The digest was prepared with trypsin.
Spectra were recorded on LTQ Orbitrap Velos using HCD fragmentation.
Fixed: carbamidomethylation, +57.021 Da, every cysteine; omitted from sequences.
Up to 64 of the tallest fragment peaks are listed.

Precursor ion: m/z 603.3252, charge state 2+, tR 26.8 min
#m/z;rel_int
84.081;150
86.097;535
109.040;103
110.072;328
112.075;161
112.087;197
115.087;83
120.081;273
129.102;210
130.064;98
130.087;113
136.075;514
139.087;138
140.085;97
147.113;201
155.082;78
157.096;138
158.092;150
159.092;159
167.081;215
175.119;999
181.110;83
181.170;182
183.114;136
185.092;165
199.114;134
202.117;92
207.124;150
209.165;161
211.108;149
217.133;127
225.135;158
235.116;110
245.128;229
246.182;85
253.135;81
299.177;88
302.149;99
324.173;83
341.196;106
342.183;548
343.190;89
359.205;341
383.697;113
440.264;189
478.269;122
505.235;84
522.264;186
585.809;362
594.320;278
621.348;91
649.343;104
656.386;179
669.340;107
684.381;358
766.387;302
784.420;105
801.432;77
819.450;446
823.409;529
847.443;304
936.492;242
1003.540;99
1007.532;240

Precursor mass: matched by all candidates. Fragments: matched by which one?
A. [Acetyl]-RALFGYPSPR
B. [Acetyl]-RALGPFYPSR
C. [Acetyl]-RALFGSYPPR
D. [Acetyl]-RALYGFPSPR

B, sequence [Acetyl]-RALGPFYPSR.

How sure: 90%
Labelled peaks:
y1	175.12
y3	359.21
y4	522.26
y5	669.34
y6	766.39
y6 2+	383.70
y7	823.41
y8	936.49
y9	1007.53
b4	440.26
b6	684.38
b7	847.44
y1-NH3	158.09
y2-NH3	245.13
y3-H2O	341.20
y4-NH3	505.24
a6	656.39
a7	819.45
precursor-H2O 2+	594.32
internal GP	155.08
internal PS-CO	157.10
internal PS-H2O	167.08
internal PS	185.09
internal GPF	302.15
imm. L/I	86.10
imm. R-NH3	112.09
imm. F	120.08
imm. Y	136.08